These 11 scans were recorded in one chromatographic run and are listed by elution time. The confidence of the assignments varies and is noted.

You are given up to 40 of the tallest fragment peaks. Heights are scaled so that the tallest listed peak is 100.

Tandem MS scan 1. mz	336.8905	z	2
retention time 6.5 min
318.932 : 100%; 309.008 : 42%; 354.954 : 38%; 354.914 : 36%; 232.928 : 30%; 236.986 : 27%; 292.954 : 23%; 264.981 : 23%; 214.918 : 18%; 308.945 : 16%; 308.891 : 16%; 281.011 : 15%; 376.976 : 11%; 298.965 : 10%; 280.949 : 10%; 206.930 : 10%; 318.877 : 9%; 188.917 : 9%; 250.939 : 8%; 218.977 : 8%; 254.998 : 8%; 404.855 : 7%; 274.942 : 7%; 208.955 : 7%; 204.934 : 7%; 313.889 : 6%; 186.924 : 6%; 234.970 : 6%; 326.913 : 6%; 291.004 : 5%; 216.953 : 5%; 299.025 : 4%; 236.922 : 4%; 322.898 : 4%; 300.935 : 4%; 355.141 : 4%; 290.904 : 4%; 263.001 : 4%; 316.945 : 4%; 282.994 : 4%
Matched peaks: none made
Likeliest peptide: none found
Observed mass: 671.766 Da

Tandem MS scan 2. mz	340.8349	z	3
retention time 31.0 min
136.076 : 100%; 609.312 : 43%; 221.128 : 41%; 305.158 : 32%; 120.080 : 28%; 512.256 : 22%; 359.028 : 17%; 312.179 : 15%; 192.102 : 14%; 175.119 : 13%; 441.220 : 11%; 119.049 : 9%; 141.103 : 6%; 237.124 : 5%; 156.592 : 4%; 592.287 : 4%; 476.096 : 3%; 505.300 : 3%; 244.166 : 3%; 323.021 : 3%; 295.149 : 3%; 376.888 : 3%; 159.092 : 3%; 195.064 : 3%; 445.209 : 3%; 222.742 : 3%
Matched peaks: 175.119 is y1 +R; 312.179 is y2 +H; 156.592 is y2^2+; 441.220 is y3 +E; 512.256 is y4 +A; 609.312 is y5 +P; 305.158 is y5^2+; 295.149 is y2-NH3; 592.287 is y5-NH3; 237.124 is a2; 445.209 is FPAE internal; 120.080 is imm(F); 136.076 is imm(Y)
Likeliest peptide: YTFPAEHR - confident
Formula: C47H65N13O13
Precursor error: +0.4 ppm
Explained intensity: 72%
Protein: Guanine deaminase (GDA, Q9Y2T3)
Organism: Homo sapiens
Observed mass: 1019.483 Da

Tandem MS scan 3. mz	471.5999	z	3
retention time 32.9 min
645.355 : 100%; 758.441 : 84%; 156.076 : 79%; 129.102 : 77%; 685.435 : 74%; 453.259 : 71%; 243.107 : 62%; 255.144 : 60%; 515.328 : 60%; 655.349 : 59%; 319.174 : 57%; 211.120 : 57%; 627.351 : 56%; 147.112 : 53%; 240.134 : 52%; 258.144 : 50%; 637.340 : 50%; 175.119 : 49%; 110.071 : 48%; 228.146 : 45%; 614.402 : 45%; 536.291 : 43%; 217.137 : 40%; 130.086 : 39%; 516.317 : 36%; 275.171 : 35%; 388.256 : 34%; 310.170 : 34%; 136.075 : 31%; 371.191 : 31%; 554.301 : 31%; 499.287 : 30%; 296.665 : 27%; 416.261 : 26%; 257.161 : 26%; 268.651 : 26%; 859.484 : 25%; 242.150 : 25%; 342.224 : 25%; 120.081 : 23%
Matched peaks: 175.119 is y1 +R; 516.317 is y4 +DLL; 758.441 is y6 +EL; 655.349 is b6; 499.287 is y4-NH3; 255.144 is b5-NH3^2+; 637.340 is b6-H2O; 319.174 is b6-H2O^2+; 554.301 is b10-H2O^2+
Likeliest peptide: NAALREELDLLR - leaning; NAALRELEDLLR - doubtful
The order of two neighbouring residues is in doubt.
Observed mass: 1411.778 Da

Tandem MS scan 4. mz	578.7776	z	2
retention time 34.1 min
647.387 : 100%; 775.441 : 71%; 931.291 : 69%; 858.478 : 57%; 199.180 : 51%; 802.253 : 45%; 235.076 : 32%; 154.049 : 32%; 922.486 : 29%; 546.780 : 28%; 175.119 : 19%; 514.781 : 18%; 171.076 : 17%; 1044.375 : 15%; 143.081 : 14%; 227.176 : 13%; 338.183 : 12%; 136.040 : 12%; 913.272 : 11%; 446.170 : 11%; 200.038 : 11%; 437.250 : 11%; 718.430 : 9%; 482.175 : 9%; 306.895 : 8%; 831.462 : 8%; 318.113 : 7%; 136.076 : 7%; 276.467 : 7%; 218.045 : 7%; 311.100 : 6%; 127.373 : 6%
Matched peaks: 175.119 is y1 +R; 338.183 is y2 +Y; 437.250 is y3 +V; 647.387 is y5 +PI; 718.430 is y6 +A; 775.441 is y7 +G; 922.486 is y8 +M(+15.99); 235.076 is b2 +SM(+15.99); 171.076 is b2-CH4SO; 318.113 is b3-CH4SO; 446.170 is b5-CH4SO; 546.780 is precursor-CH4SO^2+; 136.076 is imm(Y)
Likeliest peptide: SM(+15.99)M(+15.99)GAPIVYR - confident
Formula: C49H81N13O15S2
Precursor error: -0.9 ppm
Explained intensity: 47%
Observed mass: 1155.541 Da

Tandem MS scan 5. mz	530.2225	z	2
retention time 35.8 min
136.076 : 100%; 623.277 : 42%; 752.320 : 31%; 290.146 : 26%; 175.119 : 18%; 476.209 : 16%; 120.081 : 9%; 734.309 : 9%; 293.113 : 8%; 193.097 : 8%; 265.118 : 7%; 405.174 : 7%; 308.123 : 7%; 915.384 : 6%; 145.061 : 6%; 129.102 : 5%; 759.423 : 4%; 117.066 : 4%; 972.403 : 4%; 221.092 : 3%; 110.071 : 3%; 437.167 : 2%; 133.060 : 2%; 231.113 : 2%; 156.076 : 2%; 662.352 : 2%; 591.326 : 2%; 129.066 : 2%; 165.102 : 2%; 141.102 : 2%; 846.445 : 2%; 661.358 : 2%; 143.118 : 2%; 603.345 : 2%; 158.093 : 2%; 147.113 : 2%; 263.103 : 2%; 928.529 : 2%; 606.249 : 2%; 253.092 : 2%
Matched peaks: 175.119 is y1 +R; 290.146 is y2 +D; 405.174 is y3 +D; 476.209 is y4 +A; 623.277 is y5 +F; 752.320 is y6 +E; 915.384 is y7 +Y; 972.403 is y8 +G; 145.061 is b2 +SG; 308.123 is b3 +Y; 437.167 is b4 +E; 158.093 is y1-NH3; 606.249 is y5-NH3; 734.309 is y6-H2O; 117.066 is a2; 193.097 is GY-CO internal; 221.092 is GY internal; 265.118 is YE-CO internal; 293.113 is YE internal; 120.081 is imm(F); 136.076 is imm(Y)
Likeliest peptide: SGYEFADDR - confident
Formula: C45H62N12O18
Precursor error: -0.1 ppm
Explained intensity: 88%
Protein: Nidogen-2 (NID2, Q14112)
Organism: Homo sapiens
Observed mass: 1058.430 Da

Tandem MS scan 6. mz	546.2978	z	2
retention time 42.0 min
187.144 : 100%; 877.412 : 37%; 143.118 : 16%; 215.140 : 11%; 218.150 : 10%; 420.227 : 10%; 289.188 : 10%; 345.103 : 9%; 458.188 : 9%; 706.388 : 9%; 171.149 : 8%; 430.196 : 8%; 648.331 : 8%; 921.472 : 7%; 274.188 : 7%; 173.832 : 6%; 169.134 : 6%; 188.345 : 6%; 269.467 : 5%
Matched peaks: none made
Likeliest peptide: no peptide assigned
Observed mass: 1090.581 Da

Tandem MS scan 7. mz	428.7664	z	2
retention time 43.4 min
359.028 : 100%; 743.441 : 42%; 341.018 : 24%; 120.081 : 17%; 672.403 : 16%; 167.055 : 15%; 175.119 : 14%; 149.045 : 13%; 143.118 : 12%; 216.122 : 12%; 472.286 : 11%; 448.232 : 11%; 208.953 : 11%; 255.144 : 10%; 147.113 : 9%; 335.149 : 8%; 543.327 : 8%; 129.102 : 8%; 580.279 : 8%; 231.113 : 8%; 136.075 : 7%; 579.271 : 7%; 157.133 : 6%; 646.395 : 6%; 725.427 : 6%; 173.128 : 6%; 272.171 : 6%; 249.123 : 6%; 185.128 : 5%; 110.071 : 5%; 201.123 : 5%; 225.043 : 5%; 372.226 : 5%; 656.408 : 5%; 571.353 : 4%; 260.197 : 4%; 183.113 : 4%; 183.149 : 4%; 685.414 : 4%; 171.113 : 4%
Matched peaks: 175.119 is y1 +R; 272.171 is y2 +P; 543.327 is y5 +ASL; 656.408 is y6 +I; 201.123 is b2 +VT; 255.144 is y2-NH3; 183.113 is b2-H2O; 173.128 is a2
Likeliest peptide: VTIASLPR - confident
Formula: C38H69N11O11
Precursor error: +0.5 ppm
Explained intensity: 13%
Protein: Inositol 1,4,5-triphosphate receptor associated 2 (IRAG2, Q12912)
Organism: Homo sapiens
Observed mass: 855.518 Da

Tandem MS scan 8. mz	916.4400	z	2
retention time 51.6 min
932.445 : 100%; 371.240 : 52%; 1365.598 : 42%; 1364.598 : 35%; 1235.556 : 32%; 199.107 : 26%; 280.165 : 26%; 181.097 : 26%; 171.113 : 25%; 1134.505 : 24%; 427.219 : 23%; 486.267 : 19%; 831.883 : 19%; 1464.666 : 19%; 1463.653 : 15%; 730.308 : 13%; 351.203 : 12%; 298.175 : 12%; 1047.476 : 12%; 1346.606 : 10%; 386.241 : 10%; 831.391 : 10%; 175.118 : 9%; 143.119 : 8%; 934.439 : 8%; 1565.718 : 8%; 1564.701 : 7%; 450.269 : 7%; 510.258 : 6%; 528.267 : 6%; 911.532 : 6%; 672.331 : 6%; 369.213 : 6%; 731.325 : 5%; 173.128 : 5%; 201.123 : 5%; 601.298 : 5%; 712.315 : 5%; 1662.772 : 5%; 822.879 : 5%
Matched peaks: 175.118 is y1 +R; 371.240 is y3 +PV; 486.267 is y4 +D; 601.298 is y5 +D; 672.331 is y6 +A; 932.445 is y8 +PY; 1047.476 is y9 +D; 1134.505 is y10 +S; 1235.556 is y11 +T; 1364.598 is y12 +E; 1463.653 is y13 +V; 1564.701 is y14 +T; 831.391 is y15^2+ +P; 171.113 is b2 +VA; 369.213 is b4 +PT; 1346.606 is b13; 822.879 is y15-NH3^2+; 351.203 is b4-H2O; 450.269 is b5-H2O; 143.119 is a2; 173.128 is TV-CO internal; 181.097 is PT-H2O internal; 199.107 is PT internal; 201.123 is TV internal; 280.165 is PTV-H2O internal; 298.175 is PTV internal; 427.219 is PTVE internal; 528.267 is PTVET internal; 1365.598 is y12 isotope; 1464.666 is y13 isotope
Likeliest peptide: VAPTVETSDPYADDPVR - confident
Formula: C79H122N20O30
Precursor error: +1.0 ppm
Explained intensity: 87%
Protein: Sulfite oxidase, mitochondrial (SUOX, P51687)
Organism: Homo sapiens
Observed mass: 1830.865 Da

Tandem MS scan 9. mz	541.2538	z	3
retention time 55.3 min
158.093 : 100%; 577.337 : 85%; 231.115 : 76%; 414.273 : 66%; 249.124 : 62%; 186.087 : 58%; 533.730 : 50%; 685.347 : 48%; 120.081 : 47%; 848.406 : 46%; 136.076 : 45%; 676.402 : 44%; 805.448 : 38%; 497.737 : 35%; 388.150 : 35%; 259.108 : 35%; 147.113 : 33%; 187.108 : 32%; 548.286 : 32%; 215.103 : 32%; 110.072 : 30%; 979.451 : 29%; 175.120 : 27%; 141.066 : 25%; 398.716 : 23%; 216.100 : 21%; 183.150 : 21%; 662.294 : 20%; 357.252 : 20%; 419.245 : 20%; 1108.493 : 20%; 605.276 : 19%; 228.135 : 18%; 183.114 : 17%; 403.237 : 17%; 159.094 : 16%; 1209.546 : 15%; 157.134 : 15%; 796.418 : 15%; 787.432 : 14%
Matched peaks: 175.120 is y1 +R; 419.245 is y3 +IM; 548.286 is y4 +E; 685.347 is y5 +H; 848.406 is y6 +Y; 979.451 is y7 +M; 1108.493 is y8 +E; 1209.546 is y9 +T; 605.276 is y9^2+; 662.294 is y10^2+ +N; 186.087 is b2 +NA; 158.093 is a2; 110.072 is imm(H); 136.076 is imm(Y)
Likeliest peptide: NAINTEMYHEIMR - confident
Formula: C68H108N20O22S2
Precursor error: +0.4 ppm
Explained intensity: 36%
Protein: Enoyl-CoA delta isomerase 2 (ECI2, O75521)
Organism: Homo sapiens
Observed mass: 1620.740 Da

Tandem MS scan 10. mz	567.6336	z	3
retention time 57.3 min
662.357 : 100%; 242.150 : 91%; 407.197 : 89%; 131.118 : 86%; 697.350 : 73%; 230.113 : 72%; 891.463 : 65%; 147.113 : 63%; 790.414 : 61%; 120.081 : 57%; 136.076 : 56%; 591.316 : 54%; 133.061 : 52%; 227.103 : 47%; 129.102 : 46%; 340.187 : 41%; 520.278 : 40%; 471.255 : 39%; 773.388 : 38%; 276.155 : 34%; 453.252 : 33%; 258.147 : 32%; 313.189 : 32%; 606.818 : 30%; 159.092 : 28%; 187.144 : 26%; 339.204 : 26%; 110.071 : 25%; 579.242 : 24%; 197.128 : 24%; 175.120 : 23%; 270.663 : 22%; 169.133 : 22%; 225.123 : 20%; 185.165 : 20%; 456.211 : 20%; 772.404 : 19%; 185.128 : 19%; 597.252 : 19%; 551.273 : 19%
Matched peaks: 147.113 is y1 +K; 276.155 is y2 +E; 407.197 is y3 +M; 520.278 is y4 +I; 591.316 is y5 +A; 662.357 is y6 +A; 790.414 is y7 +Q; 891.463 is y8 +T; 242.150 is b2 +LQ; 313.189 is b3 +A; 471.255 is b5 +AS; 697.350 is b7 +PE; 129.102 is y1-H2O; 258.147 is y2-H2O; 772.404 is y7-H2O; 773.388 is y7-NH3; 606.818 is y11-H2O^2+; 225.123 is b2-NH3; 453.252 is b5-H2O; 551.273 is b6-NH3; 185.128 is AI internal; 227.103 is PE internal; 230.113 is TQ internal; 340.187 is PEL internal
Likeliest peptide: LQAASPELTQAAIMEK - confident
Formula: C73H125N19O25S
Precursor error: -1.5 ppm
Explained intensity: 69%
Protein: Aromatic-L-amino-acid decarboxylase (DDC, P20711)
Organism: Homo sapiens
Observed mass: 1699.879 Da

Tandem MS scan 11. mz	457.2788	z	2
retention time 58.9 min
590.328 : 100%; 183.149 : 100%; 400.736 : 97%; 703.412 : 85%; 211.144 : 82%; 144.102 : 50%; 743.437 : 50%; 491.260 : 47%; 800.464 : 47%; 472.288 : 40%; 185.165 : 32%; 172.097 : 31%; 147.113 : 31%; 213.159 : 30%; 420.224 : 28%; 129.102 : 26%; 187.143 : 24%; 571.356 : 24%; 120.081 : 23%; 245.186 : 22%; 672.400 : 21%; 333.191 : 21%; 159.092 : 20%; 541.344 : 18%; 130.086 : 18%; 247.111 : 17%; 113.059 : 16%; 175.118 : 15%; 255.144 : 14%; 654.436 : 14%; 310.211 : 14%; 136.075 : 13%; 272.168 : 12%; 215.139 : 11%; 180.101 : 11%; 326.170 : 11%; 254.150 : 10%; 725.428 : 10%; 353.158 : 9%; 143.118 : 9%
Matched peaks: 147.113 is y1 +K; 333.191 is y2 +W; 420.224 is y3 +S; 491.260 is y4 +A; 590.328 is y5 +V; 703.412 is y6 +L; 800.464 is y7 +P; 400.736 is y7^2+; 211.144 is b2 +LP; 129.102 is y1-H2O; 130.086 is y1-NH3; 183.149 is a2; 185.165 is LV-CO internal; 213.159 is LV internal; 310.211 is PLV internal; 159.092 is imm(W)
Likeliest peptide: LPLVASWK - confident
Formula: C45H72N10O10
Precursor error: -0.3 ppm
Explained intensity: 62%
Protein: Proton-coupled amino acid transporter 2 (SLC36A2, Q495M3)
Organism: Homo sapiens
Observed mass: 912.543 Da

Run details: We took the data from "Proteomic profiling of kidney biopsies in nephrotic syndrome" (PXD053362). The sample was obtained from Homo sapiens. Kidney biopsies from children and adults with idiopathic nephrotic syndrome, classified as minimal change disease or focal segmental glomerulosclerosis across three age groups, were laser-microdissected into glomeruli and tubulointerstitium and analysed by label-free proteomics. The aim was to find proteomic patterns related to histological pattern and age. Recorded for this sample: material: laser-microdissected kidney biopsy tissue (FFPE); clinical group: idiopathic nephrotic syndrome. Peptides were produced with trypsin as the protease. Fragment spectra were generated by HCD and measured on Orbitrap Exploris 480.